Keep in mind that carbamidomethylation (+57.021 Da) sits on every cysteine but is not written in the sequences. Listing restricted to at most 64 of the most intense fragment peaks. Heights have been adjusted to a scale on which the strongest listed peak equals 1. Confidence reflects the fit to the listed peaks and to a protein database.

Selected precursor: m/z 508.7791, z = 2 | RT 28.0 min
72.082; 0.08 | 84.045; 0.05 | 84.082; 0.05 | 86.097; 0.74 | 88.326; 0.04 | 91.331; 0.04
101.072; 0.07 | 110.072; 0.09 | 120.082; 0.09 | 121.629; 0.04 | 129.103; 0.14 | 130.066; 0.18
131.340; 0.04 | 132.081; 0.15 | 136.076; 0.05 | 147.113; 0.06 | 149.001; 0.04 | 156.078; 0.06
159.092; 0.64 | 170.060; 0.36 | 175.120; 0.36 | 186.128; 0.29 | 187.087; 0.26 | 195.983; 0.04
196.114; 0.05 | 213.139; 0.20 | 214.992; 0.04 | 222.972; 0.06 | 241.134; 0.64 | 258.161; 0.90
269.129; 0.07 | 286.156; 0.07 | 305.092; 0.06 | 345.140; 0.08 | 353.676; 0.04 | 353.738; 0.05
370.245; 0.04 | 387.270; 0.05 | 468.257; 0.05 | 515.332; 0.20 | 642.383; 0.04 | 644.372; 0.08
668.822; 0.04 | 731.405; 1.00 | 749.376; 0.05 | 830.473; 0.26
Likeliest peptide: WVSEQLVR, probability 0.99
Formula: C46H73N13O13 | Theoretical neutral mass: 1015.5451 Da | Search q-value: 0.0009 | Source protein: Alpha-aminoadipate reductase (SMACR_01210, A0A8S8ZNX2) | Organism: Sordaria macrospora
Peak labels: 72.082 -> immonium V, 84.045 -> immonium E-18, 86.097 -> immonium L/I, 101.072 -> immonium Q, 159.092 -> immonium W, 175.120 -> y1, 258.161 -> a2, 286.156 -> b2, 345.140 -> int(SEQ), 370.245 -> y3-17, 387.270 -> y3, 515.332 -> y4, 644.372 -> y5, 731.405 -> y6, 830.473 -> y7

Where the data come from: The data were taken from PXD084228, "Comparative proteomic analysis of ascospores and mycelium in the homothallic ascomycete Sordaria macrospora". The material is from Sordaria macrospora. Sample details: genotype: wild type; medium: SWG medium. Peptides were produced with trypsin as the protease. The mass spectrometer used was Q Exactive HF, with HCD as the fragmentation method.